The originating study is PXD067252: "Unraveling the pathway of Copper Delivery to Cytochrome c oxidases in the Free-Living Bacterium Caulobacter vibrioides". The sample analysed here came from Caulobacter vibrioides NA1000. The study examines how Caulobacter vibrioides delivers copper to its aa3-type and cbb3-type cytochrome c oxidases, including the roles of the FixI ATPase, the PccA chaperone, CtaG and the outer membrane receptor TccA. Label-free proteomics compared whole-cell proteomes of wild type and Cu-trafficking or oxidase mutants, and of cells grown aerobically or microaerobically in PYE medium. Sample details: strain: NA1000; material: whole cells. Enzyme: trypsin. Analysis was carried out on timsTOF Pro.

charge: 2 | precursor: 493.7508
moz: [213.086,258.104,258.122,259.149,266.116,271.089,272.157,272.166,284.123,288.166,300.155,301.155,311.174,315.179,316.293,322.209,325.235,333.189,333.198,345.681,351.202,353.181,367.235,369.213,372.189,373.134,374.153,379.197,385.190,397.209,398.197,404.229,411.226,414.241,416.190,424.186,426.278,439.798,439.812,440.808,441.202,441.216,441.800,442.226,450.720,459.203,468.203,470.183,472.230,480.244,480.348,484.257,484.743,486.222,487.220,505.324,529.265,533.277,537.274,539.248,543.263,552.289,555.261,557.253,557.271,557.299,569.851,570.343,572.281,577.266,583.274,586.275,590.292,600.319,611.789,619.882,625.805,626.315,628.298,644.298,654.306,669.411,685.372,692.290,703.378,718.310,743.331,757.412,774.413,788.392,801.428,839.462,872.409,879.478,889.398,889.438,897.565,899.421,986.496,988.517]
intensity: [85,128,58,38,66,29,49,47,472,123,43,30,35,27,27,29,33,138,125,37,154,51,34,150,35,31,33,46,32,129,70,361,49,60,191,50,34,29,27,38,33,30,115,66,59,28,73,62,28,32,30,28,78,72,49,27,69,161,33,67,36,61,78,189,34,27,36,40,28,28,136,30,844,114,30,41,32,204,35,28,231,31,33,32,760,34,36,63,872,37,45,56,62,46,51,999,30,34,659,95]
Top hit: PDALGEAWK
Estimated confidence: high
Mods: none | Precursor error: +0.2 ppm | Explained intensity: 63% | Bond coverage: 7 of 8 | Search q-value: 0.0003 | Protein match: Fumarylacetoacetase superfamily protein (CCNA_02614, A0A0H3CB03) | Organism: Caulobacter vibrioides | Order taken from the database: W8-K9
Explained peaks:
213.086	b2+
258.122	AW internal
266.116	b3-H2O+
284.123	b3+
300.155	DAL internal
315.179	y2-H2O+
333.189	y2+
369.213	a4+
379.197	b4-H2O+
397.209	b4+
404.229	y3+
484.743	p-H2O++
533.277	y4+
572.281	y5-H2O+
583.274	b6+
590.292	y5+
626.315	a7+
654.306	b7+
685.372	y6-H2O+
703.378	y6+
774.413	y7+
872.409	y8-NH3+
889.438	y8+
986.496	p+